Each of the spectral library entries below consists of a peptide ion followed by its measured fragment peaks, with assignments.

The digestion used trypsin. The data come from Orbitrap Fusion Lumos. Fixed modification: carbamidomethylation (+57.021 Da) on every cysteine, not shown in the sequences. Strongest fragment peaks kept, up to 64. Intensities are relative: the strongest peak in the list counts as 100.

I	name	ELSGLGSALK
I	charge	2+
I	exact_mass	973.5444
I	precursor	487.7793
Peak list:
102.055, 6 a1
117.065, 2 int(SG-CO)
120.081, 1
129.066, 3
129.102, 7 y1-H2O
130.086, 6 y1-NH3
136.075, 11
141.065, 3
143.117, 3
145.061, 4 int(SG)
147.044, 2
147.113, 12 y1
170.117, 3
173.128, 3 int(LS-CO)
175.119, 2
197.128, 31
198.087, 9 int(GSA-H2O)
201.123, 3 int(LS)
204.134, 2
215.139, 76 a2
216.098, 4 int(GSA)
225.123, 11 b2-H2O
240.134, 2 int(LSG-H2O)
242.185, 2 y2-H2O
243.133, 10 b2
258.144, 4 int(LSG)
260.196, 13 y2
284.160, 3
294.144, 14
301.186, 4
312.155, 9 b3-H2O
323.170, 8
329.181, 5 int(LGSA)
331.233, 9 y3
333.189, 2
351.166, 21
358.210, 1
369.175, 12 b4-H2O
384.188, 1
386.198, 2
418.266, 8 y4
420.218, 7
436.253, 2
437.211, 2
454.265, 3
455.220, 7
457.276, 3 y5-H2O
471.292, 2
473.232, 5
475.287, 74 y5
481.272, 3
533.303, 6
558.325, 2
568.307, 4
586.314, 2
588.368, 3
588.372, 20 y6
620.335, 14
645.392, 38 y7
714.407, 5 y8-H2O
732.423, 100 y8
811.364, 2
812.369, 2
845.505, 4 y9
END
Reliability: high, 99%

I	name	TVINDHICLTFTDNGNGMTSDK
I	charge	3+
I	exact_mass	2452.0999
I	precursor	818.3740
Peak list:
101.070, 5
110.071, 8 H immonium
120.081, 44 F immonium
126.339, 3
128.776, 2
129.102, 8 y1-H2O
130.086, 6 y1-NH3
134.567, 2
147.112, 9 y1
154.776, 3
173.128, 100 a2
179.522, 3
185.165, 3
201.123, 33 b2
221.128, 14 int(TF-CO)
249.124, 5 int(TF)
262.139, 7 y2
302.276, 3
314.577, 4
349.171, 19 y3
361.116, 6
367.134, 8 int(NDH)
441.144, 4
450.220, 29 y4
452.224, 9
480.220, 19 int(INDH)
581.267, 5 y5
593.303, 14
610.204, 4
638.285, 22 y6
640.266, 4
644.312, 3
662.324, 6 b6-H2O
680.334, 25 b6
688.266, 4
752.328, 7 y7
753.331, 23
775.411, 5 b7-H2O
793.417, 20 b7
809.340, 28 y8
825.407, 4
836.378, 5
866.420, 7
906.353, 7 y9-NH3
923.387, 30 y9
925.451, 5 a8
949.460, 12
950.440, 6
953.450, 26 b8
967.460, 5
1021.391, 7 y10-NH3
1038.405, 16 y10
1066.536, 13 b9
1122.442, 6 y11-NH3
1127.486, 4
1139.464, 31 y11
1149.573, 29 b10-H2O
1151.568, 6
1167.580, 9 b10
1193.630, 6
1287.534, 5
1387.435, 4
1962.397, 5
END
Reliability: high, 99%

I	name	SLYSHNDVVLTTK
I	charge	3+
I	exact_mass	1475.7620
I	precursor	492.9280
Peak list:
109.468, 1
110.071, 12 H immonium
120.080, 4
128.107, 3
129.102, 9 y1-H2O
130.086, 7 y1-NH3
134.810, 1
136.076, 14 Y immonium
147.112, 9 y1
147.124, 2
151.099, 1
173.128, 100 a2
188.066, 2
197.106, 2
201.124, 11 b2
203.924, 2
225.098, 7 int(SH)
248.160, 14 y2
249.160, 3
252.108, 2 int(HN)
329.146, 3 int(NDV)
349.208, 13 y3
367.135, 4 int(HND)
367.222, 2
370.151, 3 int(YSH-H2O)
388.164, 6 int(YSH)
424.589, 2
462.292, 13 y4
505.269, 4 y9-NH3^2
519.273, 2
548.292, 4 y10-H2O^2
561.363, 10 y5
590.402, 2
617.231, 8
621.317, 3
629.827, 7 y11-H2O^2
630.317, 3 y11-NH3^2
652.306, 3
660.428, 4 y6
695.369, 2 y12^2
699.282, 2
716.297, 6
775.456, 6 y7
815.372, 5
817.352, 10 b7
889.493, 13 y8
916.428, 3 b8
928.457, 4
1026.556, 42 y9
1113.585, 27 y10
1276.648, 36 y11
1336.831, 3
END
Reliability: high, 99%

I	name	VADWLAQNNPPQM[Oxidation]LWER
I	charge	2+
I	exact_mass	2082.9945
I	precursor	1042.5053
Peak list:
105.899, 2
159.091, 20 W immonium
170.060, 3
171.113, 5 b2
175.118, 11 y1
190.648, 2
200.103, 3
216.742, 3
217.208, 3
233.129, 3
237.461, 2
243.111, 3
257.374, 3
272.176, 8
274.118, 6
286.139, 16 b3
288.203, 5
300.171, 7
302.113, 13
304.162, 7 y2
354.204, 4
373.150, 11 int(ADW)
415.198, 6 int(DWL)
440.229, 3
444.222, 16 a4
470.923, 3
472.218, 11 b4
486.232, 14 int(ADWL)
490.240, 8 y3
505.270, 3
536.763, 4 y8^2
557.283, 5
585.304, 8 b5
603.320, 4 y4
656.336, 4 b6
663.588, 3
686.351, 4
858.402, 3
911.472, 9 y7-CH4SO
912.493, 5
975.476, 7 y7
990.500, 4
991.485, 5
1008.522, 100 y8-CH4SO
1072.520, 50 y8
1074.510, 5
1122.574, 20
1186.560, 11 y9
1236.613, 19 y10-CH4SO
1300.612, 12 y10
1347.640, 4
1348.663, 5
1364.663, 20 y11-CH4SO
1428.688, 6 y11
1429.645, 4
1435.723, 13
1436.699, 17
1499.700, 5 y12
END
Reliability: high, 99%

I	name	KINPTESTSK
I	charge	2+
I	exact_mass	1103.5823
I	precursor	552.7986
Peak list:
101.107, 4 a1
107.808, 1
113.997, 1
120.420, 1
126.058, 1
127.289, 2
129.102, 67 y1-H2O
130.085, 3 y1-NH3
133.845, 1
134.362, 2
135.859, 1
143.214, 1
147.112, 7 y1
165.637, 1
174.424, 2
197.165, 11
198.125, 4
214.192, 3 a2
215.565, 2
216.133, 2 y2-H2O
224.174, 4 b2-H2O
225.160, 3 b2-NH3
234.145, 8 y2
242.185, 6 b2
311.206, 7
328.148, 3 int(PTE)
335.191, 4 y3
335.368, 2
338.218, 6 b3-H2O
339.200, 8 b3-NH3
356.228, 7 b3
375.185, 3 y7^2
415.178, 3 int(PTES)
422.224, 10 y4
535.273, 3
543.792, 4 p-H2O^2
544.286, 9 p-NH3^2
544.781, 3
612.266, 2
652.315, 5 y6
683.383, 3
731.364, 4 y7-H2O
749.365, 56 y7
845.385, 7
863.409, 64 y8
976.494, 30 y9
1104.588, 100 p
END
Reliability: high, 99%